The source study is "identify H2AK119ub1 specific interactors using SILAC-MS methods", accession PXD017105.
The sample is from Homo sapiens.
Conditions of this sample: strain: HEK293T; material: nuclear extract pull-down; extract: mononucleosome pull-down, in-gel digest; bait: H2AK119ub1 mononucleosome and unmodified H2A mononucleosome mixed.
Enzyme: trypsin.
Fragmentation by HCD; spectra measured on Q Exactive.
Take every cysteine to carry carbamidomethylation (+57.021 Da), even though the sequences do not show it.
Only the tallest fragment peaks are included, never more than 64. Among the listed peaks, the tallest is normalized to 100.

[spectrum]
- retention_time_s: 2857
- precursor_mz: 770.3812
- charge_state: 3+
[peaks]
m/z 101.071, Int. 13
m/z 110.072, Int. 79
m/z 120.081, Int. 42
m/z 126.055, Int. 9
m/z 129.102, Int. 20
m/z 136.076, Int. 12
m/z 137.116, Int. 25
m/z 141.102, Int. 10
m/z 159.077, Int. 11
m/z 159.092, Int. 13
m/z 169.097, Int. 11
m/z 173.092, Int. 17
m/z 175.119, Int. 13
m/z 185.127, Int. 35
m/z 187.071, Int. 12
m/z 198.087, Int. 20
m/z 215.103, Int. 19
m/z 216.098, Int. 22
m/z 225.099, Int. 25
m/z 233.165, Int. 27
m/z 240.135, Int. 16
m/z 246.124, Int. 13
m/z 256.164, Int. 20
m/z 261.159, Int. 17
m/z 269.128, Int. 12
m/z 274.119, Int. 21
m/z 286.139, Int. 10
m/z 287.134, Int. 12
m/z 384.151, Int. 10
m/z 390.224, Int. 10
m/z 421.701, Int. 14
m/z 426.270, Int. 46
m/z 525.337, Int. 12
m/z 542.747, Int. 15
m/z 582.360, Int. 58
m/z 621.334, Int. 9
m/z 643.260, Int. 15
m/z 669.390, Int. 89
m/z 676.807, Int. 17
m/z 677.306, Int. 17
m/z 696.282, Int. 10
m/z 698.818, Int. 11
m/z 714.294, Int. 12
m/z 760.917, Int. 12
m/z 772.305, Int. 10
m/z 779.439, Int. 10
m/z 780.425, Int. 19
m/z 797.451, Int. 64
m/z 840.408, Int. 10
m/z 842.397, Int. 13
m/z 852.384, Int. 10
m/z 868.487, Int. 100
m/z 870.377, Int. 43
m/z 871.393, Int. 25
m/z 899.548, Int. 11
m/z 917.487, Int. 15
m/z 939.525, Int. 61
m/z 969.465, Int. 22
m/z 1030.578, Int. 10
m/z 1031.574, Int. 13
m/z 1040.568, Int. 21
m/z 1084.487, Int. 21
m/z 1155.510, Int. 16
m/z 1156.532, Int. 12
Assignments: 185.127 [y1]; 256.164 [y2]; 426.270 [y4]; 525.337 [y5]; 582.360 [y6]; 669.390 [y7]; 797.451 [y8]; 868.487 [y9]; 939.525 [y10]; 1040.568 [y11]; 274.119 [b2]; 643.260 [b5]; 969.465 [b9]; 1084.487 [b10]; 542.747 [b10^2]; 779.439 [y8-18]; 780.425 [y8-17]; 390.224 [y8-18^2]; 852.384 [b8-18]; 676.807 [b13-18^2]; 246.124 [a2]; 159.077 [internal DA-28]; 173.092 [internal TA]; 187.071 [internal DA]; 198.087 [internal NT-18]; 215.103 [internal VD]; 216.098 [internal NT]; 286.139 [internal VDA]; 287.134 [internal ANT]; 101.071 [Q immonium]; 110.072 [H immonium]; 159.092 [W immonium]; 677.306 [b13-18^2 M+1]
Sequence: SWMHTAGVVDANTAAQSGVGLAR[+10.0083]
Estimated probability: 0.99
Formula: C91[13C]6H155N27[15N]4O32S; Calculated monoisotopic mass: 2308.1258 Da; Precursor error: -1.7 ppm; Intensity explained: 65%; Bond coverage: 14 of 22; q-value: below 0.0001; From protein: Transcription factor COE3 (EBF3, Q9H4W6); Protein positions: 29-51; Stretches of unproven order: S1-W2, M3-T5, A6-V9, A11-N12, G20-L21